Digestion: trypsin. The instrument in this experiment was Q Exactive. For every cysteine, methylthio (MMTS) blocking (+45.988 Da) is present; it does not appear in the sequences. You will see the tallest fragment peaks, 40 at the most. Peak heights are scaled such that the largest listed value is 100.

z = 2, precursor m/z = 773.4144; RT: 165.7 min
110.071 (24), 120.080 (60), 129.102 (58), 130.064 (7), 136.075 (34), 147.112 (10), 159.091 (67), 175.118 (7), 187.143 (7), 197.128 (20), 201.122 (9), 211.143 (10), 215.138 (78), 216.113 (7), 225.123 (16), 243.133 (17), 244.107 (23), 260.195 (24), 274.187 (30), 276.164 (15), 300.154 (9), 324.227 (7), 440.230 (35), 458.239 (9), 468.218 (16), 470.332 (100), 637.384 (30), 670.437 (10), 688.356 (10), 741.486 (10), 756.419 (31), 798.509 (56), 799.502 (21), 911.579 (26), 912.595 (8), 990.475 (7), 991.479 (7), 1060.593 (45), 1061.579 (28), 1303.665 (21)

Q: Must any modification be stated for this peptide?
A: No modification to report.

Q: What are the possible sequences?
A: EIGWCLGASLPLLK, 99%

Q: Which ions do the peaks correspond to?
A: 129.102 -> y1-H2O, 147.112 -> y1, 159.091 -> immonium W, 201.122 -> int. SL, 211.143 -> int. LP, 215.138 -> a2, 216.113 -> int. GW-CO, 225.123 -> b2-H2O, 243.133 -> b2, 244.107 -> int. GW, 260.195 -> y2, 300.154 -> b3, 324.227 -> int. LPL, 468.218 -> b4-H2O, 470.332 -> y4, 670.437 -> y6, 741.486 -> y7, 798.509 -> y8, 911.579 -> y9, 1060.593 -> y10, 1303.665 -> y12

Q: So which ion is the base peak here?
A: m/z 470.332 is identified as y4, representing the last 4 residues (PLLK), charge 1+.

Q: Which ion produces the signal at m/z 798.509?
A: The peak at m/z 798.509 belongs to y8, i.e. the last 8 residues (GASLPLLK), charge 1+.

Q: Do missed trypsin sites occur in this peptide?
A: Count: 0.